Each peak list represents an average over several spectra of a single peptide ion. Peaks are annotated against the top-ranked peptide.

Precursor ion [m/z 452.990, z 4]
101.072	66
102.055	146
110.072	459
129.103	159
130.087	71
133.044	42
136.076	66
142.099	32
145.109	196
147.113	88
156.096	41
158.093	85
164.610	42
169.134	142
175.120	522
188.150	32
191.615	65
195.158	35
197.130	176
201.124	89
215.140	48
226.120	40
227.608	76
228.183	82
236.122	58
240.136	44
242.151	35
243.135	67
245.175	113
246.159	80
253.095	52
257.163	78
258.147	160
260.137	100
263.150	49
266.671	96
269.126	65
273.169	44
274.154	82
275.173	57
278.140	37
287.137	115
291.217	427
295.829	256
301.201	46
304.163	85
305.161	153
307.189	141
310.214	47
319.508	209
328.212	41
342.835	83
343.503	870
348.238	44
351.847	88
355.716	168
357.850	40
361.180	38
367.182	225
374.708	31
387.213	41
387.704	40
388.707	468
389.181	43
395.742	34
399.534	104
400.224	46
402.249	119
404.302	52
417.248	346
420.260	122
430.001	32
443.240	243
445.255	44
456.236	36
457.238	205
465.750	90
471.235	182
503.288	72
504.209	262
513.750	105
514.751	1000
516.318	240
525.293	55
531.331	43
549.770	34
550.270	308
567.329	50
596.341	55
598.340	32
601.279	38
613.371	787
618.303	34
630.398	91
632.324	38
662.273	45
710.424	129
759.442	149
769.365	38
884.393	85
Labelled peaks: 102.055: E immonium | 110.072: H immonium | 145.109: intact tag | 158.093: y1-NH3 | 169.134: int PV-CO | 175.120: y1 | 197.130: int PV | 215.140: int IE-CO | 243.135: int IE | 253.095: int HD | 260.137: b1 | 287.137: y2-NH3 | 304.163: y2 | 305.161: b5+++ | 307.189: y5++ | 310.214: int PVI | 343.503: b6+++ | 355.716: y6++ | 367.182: b7+++ | 388.707: b4++ | 389.181: b2 | 399.534: b8+++ | 400.224: y3-NH3 | 417.248: y3 | 457.238: b5++ | 504.209: b3 | 514.751: b6++ | 516.318: y4 | 525.293: int DK(+144.10)H | 550.270: b7++ | 596.341: y5-NH3 | 613.371: y5 | 710.424: y6
Possible sequences:
  (+144.10)-DEDK(+144.10)HDAPPVIER - very strong
Modifications: an iTRAQ 4-plex tag on the N-terminus and an iTRAQ 4-plex tag on K4; Elemental formula: C72[13C]6H125N21[15N]2O26; Calculated mass: 1807.9308 Da; Share of listed intensity explained: 60%; Bond coverage: 12 of 12

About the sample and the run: organism=Plasmodium falciparum. Precursor fragmentation: HCD.